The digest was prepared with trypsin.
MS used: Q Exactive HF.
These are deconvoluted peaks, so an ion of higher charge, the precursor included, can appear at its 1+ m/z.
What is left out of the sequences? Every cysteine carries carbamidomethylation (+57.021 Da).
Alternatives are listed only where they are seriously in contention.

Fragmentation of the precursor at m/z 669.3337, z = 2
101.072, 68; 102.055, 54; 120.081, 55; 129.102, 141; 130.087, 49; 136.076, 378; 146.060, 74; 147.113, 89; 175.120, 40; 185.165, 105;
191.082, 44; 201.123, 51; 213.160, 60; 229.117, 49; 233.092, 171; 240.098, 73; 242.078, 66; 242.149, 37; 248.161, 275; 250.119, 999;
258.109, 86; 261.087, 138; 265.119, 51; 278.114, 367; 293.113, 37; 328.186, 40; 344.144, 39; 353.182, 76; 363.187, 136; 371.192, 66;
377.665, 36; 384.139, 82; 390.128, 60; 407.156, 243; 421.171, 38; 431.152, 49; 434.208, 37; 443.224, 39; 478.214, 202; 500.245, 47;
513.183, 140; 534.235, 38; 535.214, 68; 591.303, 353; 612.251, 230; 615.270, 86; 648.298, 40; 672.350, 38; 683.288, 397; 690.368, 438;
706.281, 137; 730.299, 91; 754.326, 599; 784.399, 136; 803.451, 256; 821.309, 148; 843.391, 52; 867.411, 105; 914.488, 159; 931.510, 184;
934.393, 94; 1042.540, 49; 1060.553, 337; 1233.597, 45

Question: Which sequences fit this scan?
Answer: NYEQIVLDDTK
Probability: 99%

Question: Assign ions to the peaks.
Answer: immonium Q = 101.072, immonium E = 102.055, y1-H2O = 129.102, y1-NH3 = 130.087, immonium Y = 136.076, y1 = 147.113, IV-CO internal = 185.165, LD-CO internal = 201.123, IV internal = 213.160, LD internal = 229.117, EQ-H2O internal = 240.098, QI internal = 242.149, y2 = 248.161, a2 = 250.119, EQ internal = 258.109, b2-NH3 = 261.087, YE-CO internal = 265.119, b2 = 278.114, YE internal = 293.113, VLD internal = 328.186, LDD internal = 344.144, EQI-H2O internal = 353.182, y3 = 363.187, EQI internal = 371.192, b3-NH3 = 390.128, b3 = 407.156, YEQ internal = 421.171, y4 = 478.214, b4 = 535.214, y5 = 591.303, b5 = 648.298, y6-H2O = 672.350, y6 = 690.368, y7 = 803.451, y8-NH3 = 914.488, y8 = 931.510, y9-H2O = 1042.540, y9 = 1060.553

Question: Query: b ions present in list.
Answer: b2, b3, b4 and b5.

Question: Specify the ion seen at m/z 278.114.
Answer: Peak at m/z 278.114, assigned b2: the first 2 residues (NY), charge 1+.

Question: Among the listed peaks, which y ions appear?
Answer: y1, y2, y3, y4, y5, y6, y7, y8 and y9.

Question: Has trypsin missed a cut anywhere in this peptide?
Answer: No missed sites.